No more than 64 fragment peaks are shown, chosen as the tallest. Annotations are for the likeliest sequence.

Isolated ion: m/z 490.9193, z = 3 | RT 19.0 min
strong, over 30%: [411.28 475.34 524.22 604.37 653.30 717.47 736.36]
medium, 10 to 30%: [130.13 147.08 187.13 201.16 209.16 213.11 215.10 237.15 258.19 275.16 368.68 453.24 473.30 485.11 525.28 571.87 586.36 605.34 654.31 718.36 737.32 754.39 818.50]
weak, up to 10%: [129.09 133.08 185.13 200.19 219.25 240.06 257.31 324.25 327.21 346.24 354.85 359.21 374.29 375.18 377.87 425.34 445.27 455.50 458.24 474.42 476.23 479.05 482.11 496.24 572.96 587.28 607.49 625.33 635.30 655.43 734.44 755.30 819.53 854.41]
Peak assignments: 147.08 -> y1, 275.16 -> y2, 374.29 -> y3, 475.34 -> y4, 604.37 -> y5, 717.47 -> y6, 359.21 -> y6++, 818.50 -> y7, 237.15 -> b2, 324.25 -> b3, 453.24 -> b4, 524.22 -> b5, 653.30 -> b6, 327.21 -> b6++, 754.39 -> b7, 377.87 -> b7++, 129.09 -> y1-H2O, 130.13 -> y1-NH3, 258.19 -> y2-NH3, 458.24 -> y4-NH3, 586.36 -> y5-H2O, 219.25 -> b2-H2O, 635.30 -> b6-H2O, 736.36 -> b7-H2O, 368.68 -> b7-H2O++, 209.16 -> a2, 496.24 -> a5, 425.34 -> b8-H2O++ or a4, 485.11 -> prec-H2O+++, 476.23 -> y4 isotope, 525.28 -> b5 isotope, 587.28 -> y5-H2O isotope, 605.34 -> y5 isotope, 654.31 -> b6 isotope, 718.36 -> y6 isotope, 737.32 -> b7-H2O isotope, 755.30 -> b7 isotope, 819.53 -> y7 isotope
Top hit: HVSEAETIETVQK (near certain, 99%)
Modified residues: none
Molecular formula: C62H103N17O24
Calculated monoisotopic mass: 1469.7362 Da
From protein: Chemotaxis protein CheA (Ccel_2027, B8I3N0)
Location: 275-287

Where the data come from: Experimental condition: organism: Ruminiclostridium cellulolyticum + Desulfovibrio vulgaris + Methanospirillum hungatei + Methanosaeta concilii; strain: H10 + Hildenborough + JF-1 + GP6; material: cells (quad-culture cell pellet); medium: modified VM medium with 10 g/L cellulose. Proteolysis was carried out with trypsin. Fragmentation: HCD; instrument: LTQ Orbitrap Elite. Fragments were measured at unit resolution, so match them within 0.5 m/z.